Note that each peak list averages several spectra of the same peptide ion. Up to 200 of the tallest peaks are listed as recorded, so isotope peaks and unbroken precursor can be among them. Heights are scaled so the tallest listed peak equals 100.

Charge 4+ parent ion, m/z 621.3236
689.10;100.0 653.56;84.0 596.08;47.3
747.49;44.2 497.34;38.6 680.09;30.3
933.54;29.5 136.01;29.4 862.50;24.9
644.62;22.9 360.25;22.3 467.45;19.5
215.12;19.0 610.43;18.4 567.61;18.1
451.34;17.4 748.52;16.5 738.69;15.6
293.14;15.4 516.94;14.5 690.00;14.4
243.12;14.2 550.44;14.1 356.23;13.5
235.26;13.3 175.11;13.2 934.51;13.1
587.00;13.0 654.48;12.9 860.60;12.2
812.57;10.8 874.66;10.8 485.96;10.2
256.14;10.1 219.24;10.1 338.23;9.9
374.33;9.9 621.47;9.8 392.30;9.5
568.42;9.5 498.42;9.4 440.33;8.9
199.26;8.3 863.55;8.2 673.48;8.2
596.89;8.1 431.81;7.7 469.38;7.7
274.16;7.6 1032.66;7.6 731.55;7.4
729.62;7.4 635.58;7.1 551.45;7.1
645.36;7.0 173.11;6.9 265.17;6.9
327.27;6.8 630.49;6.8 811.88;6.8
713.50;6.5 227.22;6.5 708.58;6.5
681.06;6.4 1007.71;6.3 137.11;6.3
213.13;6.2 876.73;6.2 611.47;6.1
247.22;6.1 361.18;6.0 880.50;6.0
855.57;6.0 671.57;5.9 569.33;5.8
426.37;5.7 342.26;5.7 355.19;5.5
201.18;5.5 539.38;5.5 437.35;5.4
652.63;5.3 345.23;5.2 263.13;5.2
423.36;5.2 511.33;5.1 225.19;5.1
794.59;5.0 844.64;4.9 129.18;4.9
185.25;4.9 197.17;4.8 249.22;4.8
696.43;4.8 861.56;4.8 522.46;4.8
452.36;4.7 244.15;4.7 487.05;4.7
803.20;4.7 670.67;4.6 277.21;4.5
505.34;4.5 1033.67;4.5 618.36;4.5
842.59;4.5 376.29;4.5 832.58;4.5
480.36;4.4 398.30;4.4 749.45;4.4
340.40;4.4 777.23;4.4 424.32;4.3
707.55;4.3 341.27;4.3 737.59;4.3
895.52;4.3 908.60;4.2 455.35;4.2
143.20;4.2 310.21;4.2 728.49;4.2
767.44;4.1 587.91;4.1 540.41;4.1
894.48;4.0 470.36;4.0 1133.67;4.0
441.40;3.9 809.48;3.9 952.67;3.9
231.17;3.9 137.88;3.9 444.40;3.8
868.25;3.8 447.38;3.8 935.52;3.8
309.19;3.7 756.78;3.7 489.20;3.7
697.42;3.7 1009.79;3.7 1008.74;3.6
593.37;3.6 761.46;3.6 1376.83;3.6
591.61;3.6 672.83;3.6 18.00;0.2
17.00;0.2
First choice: ELLLVYEFVAN[+0.9840]GTVADHLHGQR, confident
Modifications: deamidation on N11 | Intensity explained: 58%
Explained peaks:
136.01 immonium Y
175.11 y1
215.12 a2
225.19 b2-H2O
235.26 b4^2
243.12 b2
338.23 b3-H2O
342.26 y3-H2O
356.23 b3
360.25 y3
361.18 y3 isotope
374.33 y6^2
451.34 b4-H2O
452.36 b4-H2O isotope
467.45 y8^2
469.38 b4
497.34 y4
498.42 y4 isotope
516.94 y9^2
550.44 b5-H2O
567.61 y10^2
587.00 y11-H2O^2
593.37 y5-NH3
596.08 y11^2
610.43 y5
611.47 y5 isotope
644.62 y12-H2O^2
653.56 y12^2
680.09 y13-H2O^2
689.10 y13^2
713.50 b6-H2O
731.55 b6
738.69 y14^2
747.49 y6
748.52 y6 isotope
860.60 b7
861.56 b7 isotope
862.50 y7
863.55 y7 isotope
933.54 y8
934.51 y8 isotope
1032.66 y9
1033.67 y9 isotope
1133.67 y10
1376.83 y13

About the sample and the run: Derived from Zea mays. The fragmentation method was HCD. Expect fragment mass errors of up to 0.5 m/z.